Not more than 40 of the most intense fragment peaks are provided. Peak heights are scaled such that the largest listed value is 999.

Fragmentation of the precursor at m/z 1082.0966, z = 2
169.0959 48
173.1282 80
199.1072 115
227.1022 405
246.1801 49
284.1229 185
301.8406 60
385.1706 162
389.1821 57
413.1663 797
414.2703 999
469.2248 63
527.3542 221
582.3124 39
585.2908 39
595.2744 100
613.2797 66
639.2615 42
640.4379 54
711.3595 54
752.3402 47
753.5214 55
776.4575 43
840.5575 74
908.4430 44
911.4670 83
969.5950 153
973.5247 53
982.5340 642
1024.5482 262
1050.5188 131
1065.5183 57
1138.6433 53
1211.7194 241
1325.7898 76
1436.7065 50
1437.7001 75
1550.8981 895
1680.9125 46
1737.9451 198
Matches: {"SLPEGEPEIEIESLIIPAVK": "90%"}
Calculated monoisotopic mass: 2162.1722 Da
Mass error: +3.0 ppm
Explained intensity: 68%
Bond coverage: 9 of 19
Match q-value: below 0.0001
Taxon: Sordaria macrospora
Labelled peaks: y2 246.1801 | y4 414.2703 | y5 527.3542 | y6 640.4379 | y7 753.5214 | y8 840.5575 | y9 969.5950 | y11 1211.7194 | y14 1550.8981 | b6 613.2797 | y18-17^2 973.5247 | b6-18 595.2744 | a2 173.1282 | int. PA 169.0959 | int. PE-28 199.1072 | int. PE 227.1022 | int. PEG 284.1229 | int. PEGE 413.1663 | int. EPEI 469.2248 | int. PEIEI 582.3124 | int. PEGEPE 639.2615

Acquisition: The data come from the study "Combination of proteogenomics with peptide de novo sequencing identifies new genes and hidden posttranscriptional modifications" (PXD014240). Origin (species): Sordaria macrospora. Conditions of this sample: strain: R19027 (wild type); genotype: wild type; genome: PRJNA391581; material: mycelium; time: 7 days; medium: BMM liquid medium; method: trypsin digestion, pH 8. Digestion: trypsin.